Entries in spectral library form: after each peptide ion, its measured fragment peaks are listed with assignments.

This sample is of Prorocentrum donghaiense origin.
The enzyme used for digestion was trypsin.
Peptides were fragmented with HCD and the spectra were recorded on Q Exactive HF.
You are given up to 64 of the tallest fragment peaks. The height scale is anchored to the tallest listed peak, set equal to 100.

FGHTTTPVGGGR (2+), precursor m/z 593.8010
110.071 = 100% (imm(H)) | 117.445 = 3% | 120.081 = 4% (imm(F)) | 127.217 = 2% | 129.102 = 6%
134.928 = 2% | 147.113 = 4% | 175.118 = 8% (y_1) | 177.102 = 3% (a_2) | 195.088 = 18% (int GH)
239.113 = 12% (int HT) | 285.009 = 17% | 296.135 = 3% (int GHT) | 298.167 = 4% | 299.060 = 10%
304.387 = 4% | 324.144 = 6% (b_3-H2O) | 324.736 = 2% | 342.154 = 25% (b_3) | 346.182 = 5% (y_4)
355.068 = 34% | 379.166 = 2% | 443.203 = 4% (b_4) | 482.750 = 2% (y_10-H2O 2+) | 526.250 = 3%
542.303 = 33% (y_6) | 559.967 = 2% | 643.346 = 17% (y_7) | 699.755 = 3% | 744.396 = 32% (y_8)
845.441 = 41% (y_9) | 855.434 = 3%
Assignment confidence: 0.99

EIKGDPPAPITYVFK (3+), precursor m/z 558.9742
101.071 = 11% | 103.191 = 6% | 110.072 = 12% | 116.070 = 7% | 119.852 = 6%
120.081 = 87% (imm(F)) | 129.065 = 7% | 129.102 = 70% (y_1-H2O) | 130.086 = 34% (y_1-NH3) | 136.075 = 30% (imm(Y))
147.113 = 50% (y_1) | 157.133 = 100% | 159.092 = 7% | 169.132 = 7% | 175.119 = 10%
183.149 = 65% | 185.128 = 98% | 185.164 = 46% | 197.128 = 32% (y_3 2+) | 200.103 = 9%
203.121 = 9% | 211.144 = 28% | 213.159 = 8% | 215.138 = 28% (a_2) | 217.136 = 10%
219.151 = 7% | 233.165 = 8% | 243.133 = 10% (b_2) | 244.165 = 10% | 246.156 = 6%
253.191 = 7% | 260.195 = 14% | 265.117 = 13% | 282.954 = 7% | 294.182 = 52% (y_2)
298.212 = 32% | 301.150 = 7% (int KGD) | 304.392 = 11% | 312.192 = 11% (int PIT) | 357.249 = 94%
392.182 = 7% | 398.200 = 8% (int KGDP) | 428.287 = 23% | 471.263 = 13% | 475.254 = 23% (int PITY)
525.263 = 27% (b_5-H2O) | 543.273 = 31% (b_5) | 566.290 = 9% | 591.354 = 12% | 622.318 = 32% (b_6-H2O)
632.336 = 9% | 640.329 = 41% (b_6) | 657.358 = 32% (y_5) | 720.393 = 60% | 770.439 = 13% (y_6)
808.410 = 10% (b_8) | 819.462 = 77% | 835.510 = 7% | 867.491 = 46% (y_7) | 932.541 = 25%
1003.580 = 8% | 1385.836 = 7% | 1648.449 = 8% | 1661.641 = 7%
Assignment confidence: 0.99

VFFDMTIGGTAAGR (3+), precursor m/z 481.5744
101.071 = 5% | 104.053 = 18% (imm(M)) | 110.071 = 10% | 115.086 = 4% | 120.081 = 100% (imm(F))
129.102 = 14% | 130.086 = 8% | 136.075 = 10% | 141.065 = 4% | 143.117 = 5% (int IG-CO)
147.113 = 10% | 157.133 = 6% | 158.092 = 6% (y_1-NH3) | 159.091 = 6% | 169.133 = 4%
171.112 = 4% (int IG) | 172.116 = 5% | 173.128 = 4% | 175.119 = 20% (y_1) | 183.149 = 5%
185.128 = 4% | 185.164 = 6% | 186.087 = 6% | 187.144 = 6% (int TI-CO) | 197.127 = 4% (int TI-H2O)
198.086 = 3% | 199.181 = 6% | 200.125 = 5% | 201.123 = 5% | 215.084 = 4%
215.113 = 4% (y_2-NH3) | 215.138 = 3% (int TI) | 217.136 = 18% | 219.149 = 32% (a_2) | 232.139 = 8% (y_2)
233.165 = 8% | 235.109 = 4% (int FD-CO) | 241.128 = 3% | 245.127 = 4% | 247.144 = 16% (b_2)
263.102 = 10% (int FD) | 267.149 = 6% (int FF-CO) | 269.124 = 5% | 286.150 = 6% (y_3-NH3) | 295.143 = 4% (int FF)
303.176 = 19% (y_3) | 312.173 = 4% | 330.112 = 7% | 330.179 = 4% | 374.214 = 20% (y_4)
410.170 = 12% (int FFD) | 428.258 = 4% | 475.263 = 6% (y_5) | 477.177 = 7% | 493.207 = 4%
509.238 = 4% (b_4) | 532.284 = 12% (y_6) | 571.293 = 23% (y_7-H2O) | 589.303 = 57% (y_7) | 601.399 = 3%
628.402 = 8% | 684.374 = 6% (y_8-H2O) | 702.392 = 7% (y_8) | 716.430 = 8%
Assignment confidence: 0.99

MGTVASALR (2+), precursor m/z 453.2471
104.053 = 33% (imm(M)) | 108.647 = 3% | 120.081 = 22% | 127.086 = 3% | 129.102 = 30%
130.086 = 13% | 131.081 = 5% | 136.076 = 14% | 141.066 = 3% | 142.085 = 4%
143.080 = 3% | 143.118 = 14% | 147.112 = 25% | 155.117 = 4% | 157.134 = 3%
159.077 = 6% | 159.091 = 25% | 173.128 = 14% | 175.119 = 18% (y_1) | 183.114 = 3%
184.107 = 3% | 185.164 = 5% | 187.107 = 100% | 189.069 = 13% (b_2) | 201.123 = 4%
205.100 = 3% | 212.103 = 6% | 215.102 = 24% | 218.149 = 21% | 243.107 = 4%
249.160 = 5% | 265.081 = 4% | 272.104 = 6% (b_3-H2O) | 288.203 = 4% (y_2) | 290.117 = 8% (b_3)
349.190 = 13% | 396.573 = 3% | 416.298 = 7% | 446.270 = 13% (y_4) | 451.270 = 6%
507.080 = 4% | 517.308 = 43% (y_5) | 535.270 = 5% | 564.350 = 17% | 579.363 = 41%
616.376 = 14% (y_6) | 620.414 = 8% | 692.446 = 54% | 693.337 = 5% | 774.443 = 20% (y_8)
Assignment confidence: 0.99